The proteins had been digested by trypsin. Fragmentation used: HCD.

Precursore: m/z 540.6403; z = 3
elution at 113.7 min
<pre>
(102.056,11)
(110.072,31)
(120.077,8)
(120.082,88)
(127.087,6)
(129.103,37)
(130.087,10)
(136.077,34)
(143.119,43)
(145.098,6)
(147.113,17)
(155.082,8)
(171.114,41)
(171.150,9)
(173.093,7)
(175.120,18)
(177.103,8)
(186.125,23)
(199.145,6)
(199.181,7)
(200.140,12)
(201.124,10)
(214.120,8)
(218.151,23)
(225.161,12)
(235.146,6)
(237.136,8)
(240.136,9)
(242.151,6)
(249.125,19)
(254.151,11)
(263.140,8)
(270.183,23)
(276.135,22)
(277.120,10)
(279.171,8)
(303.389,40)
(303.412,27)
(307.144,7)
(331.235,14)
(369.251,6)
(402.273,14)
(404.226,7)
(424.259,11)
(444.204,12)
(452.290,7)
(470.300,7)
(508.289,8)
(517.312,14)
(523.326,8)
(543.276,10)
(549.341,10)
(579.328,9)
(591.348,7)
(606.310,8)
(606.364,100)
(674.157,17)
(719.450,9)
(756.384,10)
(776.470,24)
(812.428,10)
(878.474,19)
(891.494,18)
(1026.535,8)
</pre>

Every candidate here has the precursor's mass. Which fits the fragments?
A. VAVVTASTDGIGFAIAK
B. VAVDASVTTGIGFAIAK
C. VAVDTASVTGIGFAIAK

A: VAVVTASTDGIGFAIAK. Ion types: b and y; matched: 13 for A, 11 for B and 10 for C.

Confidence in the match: firm
Peak labels: y1 147.113, y2 218.151, y3 331.235, y4 402.273, y5 549.341, y6 606.364, y7 719.450, y8 776.470, y9 891.494, b2 171.114, b3 270.183, b4 369.251, b5 470.300, y1-H2O 129.103, y1-NH3 130.087, y2-H2O 200.140, y2-NH3 201.124, b5-H2O 452.290, b6-H2O 523.326, a2 143.119, internal TA-CO 145.098, internal TA-H2O 155.082, internal VV-CO 171.150, internal TA 173.093, internal VV 199.145, internal GFA 276.135, F immonium 120.082